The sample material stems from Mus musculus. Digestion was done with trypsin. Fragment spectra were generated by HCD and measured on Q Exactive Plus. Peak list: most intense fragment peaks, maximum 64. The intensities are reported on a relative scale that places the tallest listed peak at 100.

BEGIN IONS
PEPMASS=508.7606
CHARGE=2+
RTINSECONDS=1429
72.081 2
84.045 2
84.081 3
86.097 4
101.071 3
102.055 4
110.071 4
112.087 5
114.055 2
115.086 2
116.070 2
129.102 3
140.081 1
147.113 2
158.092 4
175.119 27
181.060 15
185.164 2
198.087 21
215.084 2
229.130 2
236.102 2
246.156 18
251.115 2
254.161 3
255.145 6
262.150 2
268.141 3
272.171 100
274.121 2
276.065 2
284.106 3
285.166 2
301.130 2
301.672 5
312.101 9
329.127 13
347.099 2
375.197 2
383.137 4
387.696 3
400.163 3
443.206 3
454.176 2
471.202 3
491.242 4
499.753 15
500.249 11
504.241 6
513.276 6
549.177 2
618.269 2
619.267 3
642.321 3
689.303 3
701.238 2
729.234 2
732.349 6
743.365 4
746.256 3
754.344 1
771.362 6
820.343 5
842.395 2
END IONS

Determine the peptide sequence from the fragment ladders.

Precursor m/z 508.7606, charge 2+, neutral mass 1015.507 Da.

Starting from water plus a proton (19.018), the y series reads from the C-terminus:
y1 175.119: +156.101 = R
y2 246.156: +71.037 = A
y3 375.197: +129.041 = E
y4 504.241: +129.044 = E
y5 619.267: +115.026 = D
y6 732.349: +113.082 = L/I
Between the last y ion and the whole peptide (MH+): 284.16 = perhaps Q + R (order unknown)

From a start of one proton (1.007), the b ions read from the N-terminal end:
b2 285.166: +284.159 = perhaps Q + R (order unknown)
b4 513.276: +228.110 = perhaps D + L/I, or E + V, or M + P (order unknown)
b5 642.321: +129.045 = E
b6 771.362: +129.041 = E
b7 842.395: +71.033 = A
The gap from the last b ion to the whole peptide (MH+, less water) is 156.11, which corresponds to R

Reading, N- to C-terminus: (284.159 Da)LDEEAR (unresolved stretches are given as masses). L = Leu or Ile.

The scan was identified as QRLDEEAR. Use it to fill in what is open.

- QR: calculated 284.160, observed 284.159
The peptide's calculated mass is 1015.505 Da.

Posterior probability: 99%
Annotation:
m/z 175.119: y1
m/z 246.156: y2
m/z 499.753: precursor-18^2+
m/z 500.249: precursor-17^2+
m/z 771.362: b6
m/z 504.241: y4
m/z 513.276: b4
m/z 732.349: y6
m/z 112.087: immonium R-17
m/z 158.092: y1-17
m/z 86.097: immonium L/I
m/z 102.055: immonium E
m/z 743.365: a6
m/z 619.267: y5
m/z 101.071: a1
m/z 268.141: b2-17
m/z 642.321: b5
m/z 375.197: y3
m/z 842.395: b7
m/z 229.130: y2-17
m/z 84.045: immonium E-18
m/z 301.130: y5-18^2+
m/z 285.166: b2